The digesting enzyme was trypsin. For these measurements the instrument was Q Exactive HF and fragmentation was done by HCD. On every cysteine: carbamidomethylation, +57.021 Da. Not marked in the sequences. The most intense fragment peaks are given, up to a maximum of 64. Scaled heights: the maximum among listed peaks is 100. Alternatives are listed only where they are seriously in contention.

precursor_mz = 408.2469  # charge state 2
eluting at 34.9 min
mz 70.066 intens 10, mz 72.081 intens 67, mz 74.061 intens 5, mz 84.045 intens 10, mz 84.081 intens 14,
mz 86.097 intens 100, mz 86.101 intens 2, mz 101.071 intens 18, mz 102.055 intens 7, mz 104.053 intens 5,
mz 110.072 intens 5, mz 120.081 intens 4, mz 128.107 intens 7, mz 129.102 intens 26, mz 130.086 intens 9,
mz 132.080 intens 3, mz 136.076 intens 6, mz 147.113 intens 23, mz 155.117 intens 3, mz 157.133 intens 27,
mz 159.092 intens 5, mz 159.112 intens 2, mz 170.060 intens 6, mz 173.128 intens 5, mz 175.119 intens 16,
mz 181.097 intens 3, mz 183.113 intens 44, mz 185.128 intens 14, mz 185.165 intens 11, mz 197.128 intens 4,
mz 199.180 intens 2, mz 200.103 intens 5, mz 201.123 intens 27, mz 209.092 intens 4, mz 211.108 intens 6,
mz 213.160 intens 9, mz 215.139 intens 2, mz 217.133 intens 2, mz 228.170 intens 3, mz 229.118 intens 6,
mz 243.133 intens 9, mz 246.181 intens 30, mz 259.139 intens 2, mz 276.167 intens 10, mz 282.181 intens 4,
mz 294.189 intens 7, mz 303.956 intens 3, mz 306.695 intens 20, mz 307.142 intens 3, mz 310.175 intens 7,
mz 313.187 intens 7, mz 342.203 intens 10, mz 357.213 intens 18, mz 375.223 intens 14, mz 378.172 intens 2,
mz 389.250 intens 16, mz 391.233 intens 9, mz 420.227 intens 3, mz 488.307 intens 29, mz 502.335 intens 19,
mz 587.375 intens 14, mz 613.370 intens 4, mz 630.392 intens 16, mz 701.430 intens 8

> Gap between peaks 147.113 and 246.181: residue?
The match is valine (V): gap 99.068, residue mass 99.068.

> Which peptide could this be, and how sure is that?
1. EVVLEVK: 99%

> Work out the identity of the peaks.
147.11 is y1 +K, 246.18 is y2 +V, 375.22 is y3 +E, 488.31 is y4 +L, 587.38 is y5 +V, 294.19 is y5(2+), 229.12 is b2 +EV, 129.10 is y1-H2O, 130.09 is y1-NH3, 228.17 is y2-H2O, 357.21 is y3-H2O, 211.11 is b2-H2O, 310.18 is b3-H2O, 102.06 is a1, 201.12 is a2, 185.17 is int(VL-CO), 213.16 is int(VL), 215.14 is int(LE-CO), 243.13 is int(LE), 342.20 is int(VLE), 72.08 is immonium V, 84.05 is immonium E-H2O, 84.08 is immonium K-NH3, 86.10 is immonium L/I
Probable co-eluting peptide: LAQLITR [z=2] - 175.12 is y1, 185.13 is b2, 276.17 is y2, 313.19 is b3, 389.25 is y3, 502.34 is y4, 630.39 is y5, 701.43 is y6